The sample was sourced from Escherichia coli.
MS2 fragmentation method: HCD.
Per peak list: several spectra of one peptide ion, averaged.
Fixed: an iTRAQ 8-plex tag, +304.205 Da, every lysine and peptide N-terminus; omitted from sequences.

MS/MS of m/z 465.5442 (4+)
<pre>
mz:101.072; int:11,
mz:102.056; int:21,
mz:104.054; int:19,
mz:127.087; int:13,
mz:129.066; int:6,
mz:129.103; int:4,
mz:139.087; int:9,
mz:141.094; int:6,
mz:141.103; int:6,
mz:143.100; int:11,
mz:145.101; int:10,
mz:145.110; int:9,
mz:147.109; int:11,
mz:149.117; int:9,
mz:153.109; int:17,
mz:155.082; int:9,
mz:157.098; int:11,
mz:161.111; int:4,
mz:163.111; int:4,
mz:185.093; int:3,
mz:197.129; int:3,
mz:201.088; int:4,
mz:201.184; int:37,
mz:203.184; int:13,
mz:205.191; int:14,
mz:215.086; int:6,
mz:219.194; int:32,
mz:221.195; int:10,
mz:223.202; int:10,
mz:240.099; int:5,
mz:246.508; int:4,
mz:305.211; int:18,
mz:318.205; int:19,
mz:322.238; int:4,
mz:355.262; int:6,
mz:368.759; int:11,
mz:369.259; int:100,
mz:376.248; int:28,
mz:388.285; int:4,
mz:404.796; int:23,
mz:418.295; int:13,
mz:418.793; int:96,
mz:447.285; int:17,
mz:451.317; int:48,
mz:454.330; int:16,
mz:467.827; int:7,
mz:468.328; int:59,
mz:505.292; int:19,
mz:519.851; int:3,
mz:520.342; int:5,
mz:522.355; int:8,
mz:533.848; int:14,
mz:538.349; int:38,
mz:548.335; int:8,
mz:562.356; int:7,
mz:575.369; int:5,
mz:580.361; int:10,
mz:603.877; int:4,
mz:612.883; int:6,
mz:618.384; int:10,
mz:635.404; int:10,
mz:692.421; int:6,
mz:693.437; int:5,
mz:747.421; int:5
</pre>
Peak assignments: 104.05 [immonium M], 127.09 [internal GP-CO], 155.08 [internal GP], 157.10 [internal PS-CO], 185.09 [internal PS], 305.21 [tag ion], 318.21 [y3^2+], 369.26 [b1^2+], 418.79 [b2^2+], 451.32 [y1], 468.33 [b3^2+], 520.34 [y2-H2O], 533.85 [b4^2+], 538.35 [y2], 575.37 [b5-H2O^2+], 603.88 [b6-H2O^2+], 612.88 [b6^2+], 635.40 [y3], 692.42 [y4]
Assignment: KVVMTGPSK
Match probability: 0.99
Mods: only the fixed ones; Elemental formula: C62[13C]21H147N20[15N]3O21S; Calculated mass: 1858.1478 Da; Cleavages seen: 8 of 8; From protein: Glyceraldehyde-3-phosphate dehydrogenase A (gapA, P0A9B2); Location: 116-124; Taxon: Escherichia coli; Stretches of unproven order: none